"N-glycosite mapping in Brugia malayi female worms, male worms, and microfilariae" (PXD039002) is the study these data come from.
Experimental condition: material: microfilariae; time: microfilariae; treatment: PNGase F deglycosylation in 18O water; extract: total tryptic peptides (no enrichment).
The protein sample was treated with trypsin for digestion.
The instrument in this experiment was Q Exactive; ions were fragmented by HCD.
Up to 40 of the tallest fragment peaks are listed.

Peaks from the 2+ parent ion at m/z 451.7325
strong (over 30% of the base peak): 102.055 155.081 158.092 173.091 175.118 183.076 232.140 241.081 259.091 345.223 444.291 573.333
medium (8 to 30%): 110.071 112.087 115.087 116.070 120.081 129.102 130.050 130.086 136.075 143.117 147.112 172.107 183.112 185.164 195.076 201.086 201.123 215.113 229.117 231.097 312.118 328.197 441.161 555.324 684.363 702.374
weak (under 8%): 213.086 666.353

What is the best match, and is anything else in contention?
EAEEVLGR
Probability: 99%

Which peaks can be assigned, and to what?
[(102.055, "a1"), (112.087, "Imm-R-NH3"), (158.092, "y1-NH3"), (173.091, "a2"), (175.118, "y1"), (183.076, "b2-H2O"), (201.086, "b2"), (201.123, "int. EV-CO"), (215.113, "y2-NH3"), (229.117, "int. EV"), (231.097, "int. EE-CO"), (232.140, "y2"), (241.081, "int. EE-H2O"), (259.091, "int. EE"), (312.118, "b3-H2O"), (328.197, "y3-NH3"), (345.223, "y3"), (441.161, "b4-H2O"), (444.291, "y4"), (555.324, "y5-H2O"), (573.333, "y5"), (684.363, "y6-H2O"), (702.374, "y6")]